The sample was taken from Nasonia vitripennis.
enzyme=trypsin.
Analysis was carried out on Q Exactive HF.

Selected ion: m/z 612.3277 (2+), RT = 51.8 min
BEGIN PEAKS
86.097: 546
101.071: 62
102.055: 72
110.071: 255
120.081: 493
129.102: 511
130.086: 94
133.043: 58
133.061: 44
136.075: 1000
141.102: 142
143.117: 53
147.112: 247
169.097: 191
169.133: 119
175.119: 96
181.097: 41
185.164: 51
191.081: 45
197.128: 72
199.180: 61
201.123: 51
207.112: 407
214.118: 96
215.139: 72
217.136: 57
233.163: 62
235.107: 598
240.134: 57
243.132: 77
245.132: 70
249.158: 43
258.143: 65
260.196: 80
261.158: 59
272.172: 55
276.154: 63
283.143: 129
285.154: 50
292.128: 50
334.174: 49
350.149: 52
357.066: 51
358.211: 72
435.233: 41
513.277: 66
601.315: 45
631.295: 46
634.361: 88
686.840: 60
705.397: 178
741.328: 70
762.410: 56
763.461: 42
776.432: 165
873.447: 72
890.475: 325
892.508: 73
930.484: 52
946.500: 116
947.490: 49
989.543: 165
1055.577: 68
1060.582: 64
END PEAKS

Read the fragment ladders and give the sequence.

The precursor's neutral mass is 1222.641 Da, given m/z 612.3277 and charge 2+.

y-ion series, C-terminus onward, starting at 19.018 (water plus a proton):
y1 147.112: +128.094 = K
y2 260.196: +113.084 = L/I
y ion 634.361: +374.165 = residues not identified by this step
y ion 705.397: +71.036 = A
y ion 776.432: +71.035 = A
y ion 890.475: +114.043 = N
y ion 989.543: +99.068 = V
y ion 1060.582: +71.039 = A
Delta (MH+ - last y): 163.07 = Y

We read the b series from the N-terminus, starting from a proton (1.007):
b2 235.107: +234.100 = a gap, perhaps A + Y, or F + S, or H + P
b3 334.174: +99.067 = V

The steps fix YAVNAA<374.165>LK, where a mass stands for residues that they leave open. Read L as L or I.

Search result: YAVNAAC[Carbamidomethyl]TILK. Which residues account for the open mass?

- C[Carbamidomethyl]TI: calculated 374.162, observed 374.165
Calculated mass 1222.638 Da; observed 1222.641 Da.

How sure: 99%
Annotated peaks: 86.097 [Imm-L/I] | 129.102 [y1-H2O] | 130.086 [y1-NH3] | 133.043 [Imm-C(cam)] | 136.075 [Imm-Y] | 147.112 [y1] | 197.128 [int(TI-H2O)] | 207.112 [a2] | 214.118 [int(VN)] | 215.139 [int(TI)] | 235.107 [b2] | 260.196 [y2] | 285.154 [int(AVN)] | 334.174 [b3] | 634.361 [y5] | 705.397 [y6] | 776.432 [y7] | 873.447 [y8-NH3] | 890.475 [y8] | 989.543 [y9] | 1060.582 [y10]